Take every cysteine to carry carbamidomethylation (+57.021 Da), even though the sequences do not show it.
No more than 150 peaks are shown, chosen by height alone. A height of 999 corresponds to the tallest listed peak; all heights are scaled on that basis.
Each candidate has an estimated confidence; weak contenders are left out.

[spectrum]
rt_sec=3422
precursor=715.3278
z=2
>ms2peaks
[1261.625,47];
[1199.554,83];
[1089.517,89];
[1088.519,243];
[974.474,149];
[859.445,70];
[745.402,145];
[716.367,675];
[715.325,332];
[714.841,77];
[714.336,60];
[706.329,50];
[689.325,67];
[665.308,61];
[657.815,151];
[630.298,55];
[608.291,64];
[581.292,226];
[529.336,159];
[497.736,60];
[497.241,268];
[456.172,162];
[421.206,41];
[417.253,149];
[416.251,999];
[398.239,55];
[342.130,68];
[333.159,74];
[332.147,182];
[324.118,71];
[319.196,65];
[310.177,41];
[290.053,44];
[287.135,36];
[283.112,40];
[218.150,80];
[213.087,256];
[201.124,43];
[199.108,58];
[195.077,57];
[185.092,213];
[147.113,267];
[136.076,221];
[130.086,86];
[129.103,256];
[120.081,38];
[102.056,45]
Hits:
  DPENDNSELPTAK - 0.99
Modifications: none
Monoisotopic mass: 1428.6369 Da
Share of listed intensity explained: 65%
Protein: Ubiquitin carboxyl-terminal hydrolase 7 (USP7, Q93009)
Position in protein: 772-784
Species: Homo sapiens
Marked peaks: imm. E = 102.056 | y(1)-18 = 129.103 | y(1)-17 = 130.086 | y(1) = 147.113 | a(2) = 185.092 | b(2)-18 = 195.077 | internal PT = 199.108 | y(2)-17 = 201.124 | b(2) = 213.087 | y(2) = 218.150 | y(3) = 319.196 | b(3)-18 = 324.118 | b(3) = 342.130 | y(4)-18 = 398.239 | y(4) = 416.251 | y(4) isotope = 417.253 | b(4) = 456.172 | y(5) = 529.336 | y(12)^2 = 657.815 | precursor-18^2 = 706.329 | precursor^2 = 715.325 | y(7) = 745.402 | y(8) = 859.445 | y(9) = 974.474 | y(10) = 1088.519 | y(10) isotope = 1089.517 | y(11)-18 = 1199.554

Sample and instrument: Taxonomy: Homo sapiens. Conditions of this sample: material: colorectal tissue, microdissected cells (FFPE); clinical group: adenoma. The experiment used HCD for fragmentation.